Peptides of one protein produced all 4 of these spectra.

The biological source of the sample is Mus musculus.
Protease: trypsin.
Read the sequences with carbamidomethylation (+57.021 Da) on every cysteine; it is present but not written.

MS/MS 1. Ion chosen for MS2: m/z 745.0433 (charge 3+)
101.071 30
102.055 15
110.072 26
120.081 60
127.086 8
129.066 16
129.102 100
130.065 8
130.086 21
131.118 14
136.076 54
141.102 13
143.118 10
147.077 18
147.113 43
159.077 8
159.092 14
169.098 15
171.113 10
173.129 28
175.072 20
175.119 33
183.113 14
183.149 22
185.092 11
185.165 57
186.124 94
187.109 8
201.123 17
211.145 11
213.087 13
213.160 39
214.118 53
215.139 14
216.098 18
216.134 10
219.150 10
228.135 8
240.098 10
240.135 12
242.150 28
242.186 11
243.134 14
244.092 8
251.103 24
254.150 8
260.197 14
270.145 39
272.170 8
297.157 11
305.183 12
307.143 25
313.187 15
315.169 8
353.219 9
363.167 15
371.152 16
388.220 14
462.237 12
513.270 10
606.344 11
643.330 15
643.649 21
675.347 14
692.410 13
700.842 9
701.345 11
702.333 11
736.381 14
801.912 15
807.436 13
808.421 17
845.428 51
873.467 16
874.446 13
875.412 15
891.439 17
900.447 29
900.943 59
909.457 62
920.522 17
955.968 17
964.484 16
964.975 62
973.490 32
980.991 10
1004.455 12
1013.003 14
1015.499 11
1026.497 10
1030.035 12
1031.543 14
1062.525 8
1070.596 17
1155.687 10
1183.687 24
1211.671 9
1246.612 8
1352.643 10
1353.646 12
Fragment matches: y1 +K = 147.113, y2 +L = 260.197, y5 +REF = 692.410, y6 +D = 807.436, y7 +L = 920.522, y9 +YK = 1211.671, y9^2 = 606.344, y12^2 +DFE = 801.912, y13^2 +S = 845.428, y14^2 +Q = 909.457, y15^2 +Q = 973.490, y16^2 +L = 1030.035, b2 +SS = 175.072, y1-H2O = 129.102, y1-NH3 = 130.086, y2-H2O = 242.186, y14-H2O^2 = 900.447, y14-NH3^2 = 900.943, y15-H2O^2 = 964.484, y15-NH3^2 = 964.975, b3-H2O = 270.145, a2 = 147.077, Imm-Q = 101.071, Imm-E = 102.055, Imm-F = 120.081, Imm-Y = 136.076
Ranking: {"SSLQQSDFEYKLDREFLK": "secure, 99%"}

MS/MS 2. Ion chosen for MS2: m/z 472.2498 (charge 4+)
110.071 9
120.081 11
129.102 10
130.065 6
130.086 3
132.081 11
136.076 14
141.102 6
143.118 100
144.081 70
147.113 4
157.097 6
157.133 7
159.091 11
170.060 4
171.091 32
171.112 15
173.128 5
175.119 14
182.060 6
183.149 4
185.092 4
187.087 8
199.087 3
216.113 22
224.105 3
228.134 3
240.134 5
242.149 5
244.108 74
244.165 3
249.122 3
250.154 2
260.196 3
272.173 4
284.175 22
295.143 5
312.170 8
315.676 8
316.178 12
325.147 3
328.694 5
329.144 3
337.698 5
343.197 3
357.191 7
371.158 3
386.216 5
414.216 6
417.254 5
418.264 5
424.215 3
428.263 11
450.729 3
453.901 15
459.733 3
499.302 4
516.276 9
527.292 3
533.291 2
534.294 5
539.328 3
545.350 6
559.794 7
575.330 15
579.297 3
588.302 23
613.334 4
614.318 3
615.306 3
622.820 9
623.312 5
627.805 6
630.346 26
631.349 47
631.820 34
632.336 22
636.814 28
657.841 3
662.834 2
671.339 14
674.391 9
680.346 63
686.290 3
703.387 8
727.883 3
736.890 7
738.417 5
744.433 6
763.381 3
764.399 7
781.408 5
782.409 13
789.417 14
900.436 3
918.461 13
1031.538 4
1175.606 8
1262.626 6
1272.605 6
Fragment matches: y1 +R = 175.119, y3 +NK = 417.254, y4 +K = 545.350, y5 +E = 674.391, y5^2 = 337.698, y6 +D = 789.417, y7 +E = 918.461, y7^2 = 459.733, y8 +L = 1031.538, y8^2 = 516.276, y9^2 +S = 559.794, y10 +G = 1175.606, y10^2 = 588.302, y11 +S = 1262.626, y11^2 = 631.820, y12^2 +P = 680.346, y12^3 = 453.901, y13^2 +I = 736.890, b2 +GI = 171.112, b3 +G = 228.134, b4 +W = 414.216, b5 +I = 527.292, y5-H2O^2 = 328.694, y7-H2O = 900.436, y7-H2O^2 = 450.729, y10-H2O^2 = 579.297, y11-H2O^2 = 622.820, y11-NH3^2 = 623.312, y12-H2O^2 = 671.339, y13-H2O^2 = 727.883, a2 = 143.118, a4 = 386.216, a5 = 499.302, int. PSGS = 329.144, int. IGW = 357.191, Imm-W = 159.091
Ranking: {"GIGWIPSGSLEDEKNKR": "secure, 99%"}

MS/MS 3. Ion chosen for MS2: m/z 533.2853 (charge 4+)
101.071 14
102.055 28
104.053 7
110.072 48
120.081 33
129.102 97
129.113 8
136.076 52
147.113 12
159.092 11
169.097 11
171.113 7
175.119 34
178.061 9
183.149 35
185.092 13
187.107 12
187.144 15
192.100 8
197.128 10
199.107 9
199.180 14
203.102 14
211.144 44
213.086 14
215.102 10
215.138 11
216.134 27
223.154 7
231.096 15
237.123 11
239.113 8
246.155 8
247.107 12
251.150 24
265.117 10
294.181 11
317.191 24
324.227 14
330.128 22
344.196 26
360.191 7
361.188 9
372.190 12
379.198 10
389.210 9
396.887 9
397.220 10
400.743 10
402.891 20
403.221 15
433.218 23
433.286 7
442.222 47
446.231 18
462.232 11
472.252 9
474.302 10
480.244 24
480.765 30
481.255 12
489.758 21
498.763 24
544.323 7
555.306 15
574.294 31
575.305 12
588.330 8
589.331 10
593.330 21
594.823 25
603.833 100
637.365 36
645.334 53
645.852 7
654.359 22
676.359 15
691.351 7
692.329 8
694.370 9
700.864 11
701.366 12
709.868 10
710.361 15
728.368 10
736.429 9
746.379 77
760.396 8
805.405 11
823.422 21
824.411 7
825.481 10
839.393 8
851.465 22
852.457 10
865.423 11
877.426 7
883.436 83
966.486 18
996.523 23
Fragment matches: y1 +R = 175.119, y2 +A = 246.155, y3 +A = 317.191, y4 +E = 446.231, y5 +Q = 574.294, y6 +A = 645.334, y7 +T = 746.379, y8 +H = 883.436, y8^2 = 442.222, y9 +L = 996.523, y9^2 = 498.763, y10^2 +L = 555.306, y11^2 +P = 603.833, y11^3 = 402.891, y12^2 +T = 654.359, b2 +SK = 216.134, b3 +Y = 379.198, b4 +T = 480.244, b5 +L = 593.330, b6 +T = 694.370, b7 +E = 823.422, y7-H2O = 728.368, y8-H2O = 865.423, y8-H2O^2 = 433.218, y9-H2O^2 = 489.758, y11-H2O^2 = 594.823, y13-H2O^2 = 709.868, y13-NH3^2 = 710.361, y14-H2O^2 = 760.396, b2-NH3 = 199.107, b3-H2O = 361.188, b4-H2O = 462.232, b6-H2O = 676.359, b7-H2O = 805.405, int. PL-CO = 183.149, int. TL-CO = 187.144, int. TL-H2O = 197.128, int. TE-CO = 203.102, int. PL = 211.144, int. TE-H2O = 213.086, int. TL = 215.138, int. LH-CO = 223.154, int. TE = 231.096, int. YT-CO = 237.123, int. HT = 239.113, int. YT-H2O = 247.107, int. LH = 251.150, int. YT = 265.117, int. PLL = 324.227, Imm-Q = 101.071, Imm-E = 102.055, Imm-H = 110.072, Imm-R = 129.113, Imm-Y = 136.076
Ranking: {"SKYTLTETPLLHTAQEAAR": "secure, 99%"}

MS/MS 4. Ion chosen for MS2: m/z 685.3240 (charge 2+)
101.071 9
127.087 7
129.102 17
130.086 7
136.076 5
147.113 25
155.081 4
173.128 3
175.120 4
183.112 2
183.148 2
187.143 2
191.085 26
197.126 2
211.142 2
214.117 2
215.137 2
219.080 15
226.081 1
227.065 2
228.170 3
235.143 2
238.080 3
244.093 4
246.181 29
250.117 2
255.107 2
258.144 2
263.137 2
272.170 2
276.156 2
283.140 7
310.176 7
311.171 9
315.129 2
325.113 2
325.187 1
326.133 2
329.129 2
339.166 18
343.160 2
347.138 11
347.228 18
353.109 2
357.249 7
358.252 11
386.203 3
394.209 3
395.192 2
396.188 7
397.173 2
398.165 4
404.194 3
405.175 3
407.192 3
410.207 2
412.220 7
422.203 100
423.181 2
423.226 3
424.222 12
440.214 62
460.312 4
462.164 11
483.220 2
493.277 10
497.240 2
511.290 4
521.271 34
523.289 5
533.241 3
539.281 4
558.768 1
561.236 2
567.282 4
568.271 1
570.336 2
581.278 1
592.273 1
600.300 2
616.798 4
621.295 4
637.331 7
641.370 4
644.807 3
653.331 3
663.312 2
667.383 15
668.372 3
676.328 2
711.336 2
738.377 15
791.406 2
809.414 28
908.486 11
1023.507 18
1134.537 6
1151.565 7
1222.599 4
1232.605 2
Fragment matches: y1 +K = 147.113, y2 +Y = 310.176, y3 +N = 424.222, y4 +V = 523.289, y5 +N = 637.331, y6 +T = 738.377, y7 +A = 809.414, y8 +V = 908.486, y9 +D = 1023.507, y10 +Q = 1151.565, y11 +A = 1222.599, b2 +M[+15.9949]A = 219.080, b3 +Q = 347.138, b4 +D = 462.164, b5 +V = 561.236, y1-H2O = 129.102, y1-NH3 = 130.086, y3-NH3 = 407.192, y7-H2O = 791.406, y10-NH3 = 1134.537, y10-H2O^2 = 567.282, b2-CH4SO = 155.081, b3-CH4SO = 283.140, b3-H2O = 329.129, b4-CH4SO = 398.165, b6-CH4SO = 568.271, a2 = 191.085, a5 = 533.241, parent-H2O^2 = 676.328, int. AQD = 315.129, int. QDV = 343.160, int. VATN = 386.203, Imm-Q = 101.071, Imm-Y = 136.076
Ranking: {"M[+15.9949]AQDVATNVNYK": "secure, 99%"}

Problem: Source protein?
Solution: Nebulin (Neb, A0A571BF58).